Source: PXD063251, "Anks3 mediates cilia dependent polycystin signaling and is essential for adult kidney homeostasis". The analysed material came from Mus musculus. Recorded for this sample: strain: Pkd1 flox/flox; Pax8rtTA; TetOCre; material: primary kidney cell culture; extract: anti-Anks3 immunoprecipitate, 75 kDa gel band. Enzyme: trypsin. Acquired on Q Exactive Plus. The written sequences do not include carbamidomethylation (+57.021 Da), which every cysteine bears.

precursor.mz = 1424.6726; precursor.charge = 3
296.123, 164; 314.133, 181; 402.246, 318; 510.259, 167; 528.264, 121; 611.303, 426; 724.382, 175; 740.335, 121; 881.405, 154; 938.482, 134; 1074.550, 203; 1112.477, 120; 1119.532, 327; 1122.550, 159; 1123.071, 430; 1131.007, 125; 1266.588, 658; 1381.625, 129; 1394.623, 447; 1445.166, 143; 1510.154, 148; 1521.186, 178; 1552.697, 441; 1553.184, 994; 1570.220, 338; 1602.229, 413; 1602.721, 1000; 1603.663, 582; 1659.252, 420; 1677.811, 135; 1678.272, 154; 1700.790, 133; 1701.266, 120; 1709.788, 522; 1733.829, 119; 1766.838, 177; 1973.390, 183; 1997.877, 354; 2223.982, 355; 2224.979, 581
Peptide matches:
- VVEPSETLTIVSETPTEVHPEPSPSTM(ox)DFPESSTTDVQR (60%)
Measured neutral mass: 4270.996 Da
Fragment assignments: internal EPS-H2O at 296.123, internal EPS at 314.133, y3 at 402.246, internal PSETL at 528.264, b9-H2O at 938.482, y20++ at 1112.477, y10 at 1119.532, y11 at 1266.588, y12 at 1381.625, y28++ at 1552.697, y29-CH4SO++ at 1570.220, y29++ at 1602.229, y29++ iso1 at 1602.721, y31-NH3++ at 1700.790, b32++ at 1733.829, y18 at 1997.877, y20 at 2223.982, y20 iso1 at 2224.979